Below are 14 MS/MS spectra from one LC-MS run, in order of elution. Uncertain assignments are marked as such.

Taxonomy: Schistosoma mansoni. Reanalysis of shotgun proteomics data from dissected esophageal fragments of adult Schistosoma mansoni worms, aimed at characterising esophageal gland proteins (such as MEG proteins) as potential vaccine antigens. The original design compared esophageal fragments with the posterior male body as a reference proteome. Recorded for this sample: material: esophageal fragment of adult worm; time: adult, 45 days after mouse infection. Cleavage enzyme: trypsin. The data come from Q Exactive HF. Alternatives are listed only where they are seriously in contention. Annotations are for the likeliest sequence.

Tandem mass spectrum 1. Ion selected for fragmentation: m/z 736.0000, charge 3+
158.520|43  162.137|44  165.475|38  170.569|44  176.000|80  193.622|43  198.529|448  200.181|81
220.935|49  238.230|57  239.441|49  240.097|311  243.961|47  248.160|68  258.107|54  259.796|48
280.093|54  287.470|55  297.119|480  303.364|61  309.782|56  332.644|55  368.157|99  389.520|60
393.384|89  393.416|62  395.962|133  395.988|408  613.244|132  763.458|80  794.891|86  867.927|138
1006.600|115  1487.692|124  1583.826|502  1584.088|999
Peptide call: not identified

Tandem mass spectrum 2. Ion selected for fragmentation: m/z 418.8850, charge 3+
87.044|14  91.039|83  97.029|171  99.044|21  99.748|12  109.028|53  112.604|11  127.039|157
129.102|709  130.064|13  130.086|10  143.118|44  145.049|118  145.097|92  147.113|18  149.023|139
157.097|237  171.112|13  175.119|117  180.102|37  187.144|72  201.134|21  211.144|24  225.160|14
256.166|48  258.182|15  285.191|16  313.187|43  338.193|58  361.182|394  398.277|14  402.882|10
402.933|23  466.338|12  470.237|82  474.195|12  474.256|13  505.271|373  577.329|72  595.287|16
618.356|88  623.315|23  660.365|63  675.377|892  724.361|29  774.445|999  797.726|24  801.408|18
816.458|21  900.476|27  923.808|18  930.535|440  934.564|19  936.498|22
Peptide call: unknown

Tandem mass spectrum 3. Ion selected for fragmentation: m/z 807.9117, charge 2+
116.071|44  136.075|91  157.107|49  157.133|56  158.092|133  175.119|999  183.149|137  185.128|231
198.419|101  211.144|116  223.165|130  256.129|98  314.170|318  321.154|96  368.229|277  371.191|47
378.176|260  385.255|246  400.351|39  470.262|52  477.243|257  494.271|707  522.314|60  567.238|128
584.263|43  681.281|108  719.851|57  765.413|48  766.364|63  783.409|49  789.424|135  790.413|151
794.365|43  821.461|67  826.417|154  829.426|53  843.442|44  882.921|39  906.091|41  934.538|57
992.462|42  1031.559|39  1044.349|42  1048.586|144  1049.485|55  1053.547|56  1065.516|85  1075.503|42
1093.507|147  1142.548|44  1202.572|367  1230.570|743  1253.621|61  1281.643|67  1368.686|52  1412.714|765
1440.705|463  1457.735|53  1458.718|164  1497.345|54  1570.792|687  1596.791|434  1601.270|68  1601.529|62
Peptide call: unassigned

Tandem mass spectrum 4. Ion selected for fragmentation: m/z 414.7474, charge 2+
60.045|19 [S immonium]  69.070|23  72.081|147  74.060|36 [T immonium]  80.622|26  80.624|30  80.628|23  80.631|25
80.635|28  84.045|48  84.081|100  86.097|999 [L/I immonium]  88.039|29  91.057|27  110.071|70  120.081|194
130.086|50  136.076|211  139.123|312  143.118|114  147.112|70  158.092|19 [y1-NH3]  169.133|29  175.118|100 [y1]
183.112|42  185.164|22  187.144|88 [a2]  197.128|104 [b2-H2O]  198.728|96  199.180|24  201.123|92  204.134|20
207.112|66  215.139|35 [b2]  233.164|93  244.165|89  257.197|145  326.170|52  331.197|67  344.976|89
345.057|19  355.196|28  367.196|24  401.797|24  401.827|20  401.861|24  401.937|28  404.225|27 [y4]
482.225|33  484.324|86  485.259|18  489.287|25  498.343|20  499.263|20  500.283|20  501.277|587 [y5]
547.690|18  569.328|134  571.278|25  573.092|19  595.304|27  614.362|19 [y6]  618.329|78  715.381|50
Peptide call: LTIPSAAR
Match confidence: 0.40
Alternative assignments: -

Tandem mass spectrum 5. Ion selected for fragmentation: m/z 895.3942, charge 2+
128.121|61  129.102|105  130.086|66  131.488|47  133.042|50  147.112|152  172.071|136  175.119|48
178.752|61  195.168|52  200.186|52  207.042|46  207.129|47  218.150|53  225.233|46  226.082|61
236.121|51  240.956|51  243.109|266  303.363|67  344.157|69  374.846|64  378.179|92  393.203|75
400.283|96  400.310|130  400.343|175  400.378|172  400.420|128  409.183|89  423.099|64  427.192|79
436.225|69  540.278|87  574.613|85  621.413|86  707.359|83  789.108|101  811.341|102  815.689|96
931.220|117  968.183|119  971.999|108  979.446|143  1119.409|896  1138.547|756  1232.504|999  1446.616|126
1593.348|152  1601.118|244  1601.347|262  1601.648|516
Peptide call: unidentified

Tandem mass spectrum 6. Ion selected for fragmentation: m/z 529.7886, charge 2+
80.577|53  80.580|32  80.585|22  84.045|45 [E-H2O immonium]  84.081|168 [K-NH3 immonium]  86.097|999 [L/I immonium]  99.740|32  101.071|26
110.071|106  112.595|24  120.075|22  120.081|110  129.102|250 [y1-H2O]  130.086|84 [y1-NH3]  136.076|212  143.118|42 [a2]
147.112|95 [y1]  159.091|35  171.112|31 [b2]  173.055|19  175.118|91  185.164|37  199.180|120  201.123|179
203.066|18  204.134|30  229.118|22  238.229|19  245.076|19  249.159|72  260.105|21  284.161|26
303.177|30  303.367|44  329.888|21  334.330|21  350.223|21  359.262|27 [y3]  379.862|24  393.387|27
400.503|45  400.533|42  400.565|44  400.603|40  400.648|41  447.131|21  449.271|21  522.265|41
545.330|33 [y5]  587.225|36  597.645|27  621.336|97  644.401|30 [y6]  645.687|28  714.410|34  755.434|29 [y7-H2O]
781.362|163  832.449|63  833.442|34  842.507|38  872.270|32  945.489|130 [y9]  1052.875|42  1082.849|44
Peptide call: LGDEVADIVK
Match confidence: 0.85
Alternative assignments: -
Formula: C46H79N11O17

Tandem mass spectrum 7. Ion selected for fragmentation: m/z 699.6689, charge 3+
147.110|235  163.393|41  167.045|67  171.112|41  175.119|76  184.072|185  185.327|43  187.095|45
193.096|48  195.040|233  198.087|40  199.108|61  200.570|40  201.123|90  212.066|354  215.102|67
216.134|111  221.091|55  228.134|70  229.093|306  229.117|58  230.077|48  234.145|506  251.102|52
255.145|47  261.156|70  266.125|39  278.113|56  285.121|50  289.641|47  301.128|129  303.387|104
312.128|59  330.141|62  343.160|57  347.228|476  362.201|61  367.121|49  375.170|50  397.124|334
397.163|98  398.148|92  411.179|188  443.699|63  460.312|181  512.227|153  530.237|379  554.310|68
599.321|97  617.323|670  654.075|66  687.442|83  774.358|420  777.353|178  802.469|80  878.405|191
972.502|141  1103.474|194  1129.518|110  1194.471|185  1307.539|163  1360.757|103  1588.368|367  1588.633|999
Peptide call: unknown
Some peaks fit a peptide that may have been co-isolated: HYQTPFVDDLTC[Carbamidomethyl]PTGTNK [z=3] - 261.156 = y2 | 301.128 = b2 | 362.201 = y3 | 530.237 = b4 | 617.323 = y6 | 774.358 = b6 | 777.353 = y7 | 878.405 = y8 | 1103.474 = b9

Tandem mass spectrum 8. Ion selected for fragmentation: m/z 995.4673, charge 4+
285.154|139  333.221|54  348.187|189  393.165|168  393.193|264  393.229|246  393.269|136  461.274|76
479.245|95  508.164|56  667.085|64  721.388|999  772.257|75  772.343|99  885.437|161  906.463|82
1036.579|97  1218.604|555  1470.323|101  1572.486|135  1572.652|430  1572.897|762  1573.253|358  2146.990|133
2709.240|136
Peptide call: no reliable match
Some peaks fit a peptide that may have been co-isolated: VQGISDDGLFTTTEGSDTELTC[Carbamidomethyl]HAIDPNTGQPYISNK [z=4] - 285.154 = b3 | 348.187 = y3 | 461.274 = y4 | 721.388 = y6 | 772.343 = b8 | 885.437 = b9 | 906.463 = y8 | 1218.604 = y11

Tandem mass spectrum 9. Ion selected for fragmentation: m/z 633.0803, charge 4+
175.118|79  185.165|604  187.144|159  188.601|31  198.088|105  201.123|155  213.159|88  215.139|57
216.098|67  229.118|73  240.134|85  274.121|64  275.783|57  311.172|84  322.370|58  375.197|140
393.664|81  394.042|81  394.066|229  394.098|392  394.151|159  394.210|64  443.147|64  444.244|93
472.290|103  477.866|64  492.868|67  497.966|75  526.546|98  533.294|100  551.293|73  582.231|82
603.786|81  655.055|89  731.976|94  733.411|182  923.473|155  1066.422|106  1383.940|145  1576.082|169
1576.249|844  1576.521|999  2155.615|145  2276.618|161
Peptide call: no peptide assigned

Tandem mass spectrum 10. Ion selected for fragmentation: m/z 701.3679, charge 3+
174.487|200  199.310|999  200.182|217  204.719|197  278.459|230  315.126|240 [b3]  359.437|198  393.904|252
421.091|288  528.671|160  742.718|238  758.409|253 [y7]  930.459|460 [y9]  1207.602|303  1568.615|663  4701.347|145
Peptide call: EANLQALIATFGDVNAAIDR
Match confidence: 0.60
Alternative assignments: -

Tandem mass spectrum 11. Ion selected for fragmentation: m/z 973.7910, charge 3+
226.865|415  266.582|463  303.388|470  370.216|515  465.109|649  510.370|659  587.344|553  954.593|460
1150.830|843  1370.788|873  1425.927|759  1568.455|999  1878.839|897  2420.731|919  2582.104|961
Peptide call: unidentified

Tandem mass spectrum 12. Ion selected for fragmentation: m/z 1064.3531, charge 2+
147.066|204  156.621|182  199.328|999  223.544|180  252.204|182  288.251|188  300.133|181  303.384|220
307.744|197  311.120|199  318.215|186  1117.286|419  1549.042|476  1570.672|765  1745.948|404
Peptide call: no peptide assigned

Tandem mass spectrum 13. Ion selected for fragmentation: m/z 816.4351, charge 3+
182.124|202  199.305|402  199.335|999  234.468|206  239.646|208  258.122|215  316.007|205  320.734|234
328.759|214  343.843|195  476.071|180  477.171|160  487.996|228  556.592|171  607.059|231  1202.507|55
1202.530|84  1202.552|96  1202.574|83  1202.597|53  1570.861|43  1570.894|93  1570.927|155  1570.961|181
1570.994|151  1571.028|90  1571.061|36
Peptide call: no confident match

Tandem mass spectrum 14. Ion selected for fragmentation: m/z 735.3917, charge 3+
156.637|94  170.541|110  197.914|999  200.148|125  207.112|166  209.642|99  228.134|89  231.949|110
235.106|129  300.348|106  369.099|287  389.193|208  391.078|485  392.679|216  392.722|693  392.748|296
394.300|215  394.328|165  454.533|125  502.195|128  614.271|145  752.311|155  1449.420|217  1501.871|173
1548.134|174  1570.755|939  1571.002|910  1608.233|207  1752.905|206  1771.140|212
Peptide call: no reliable match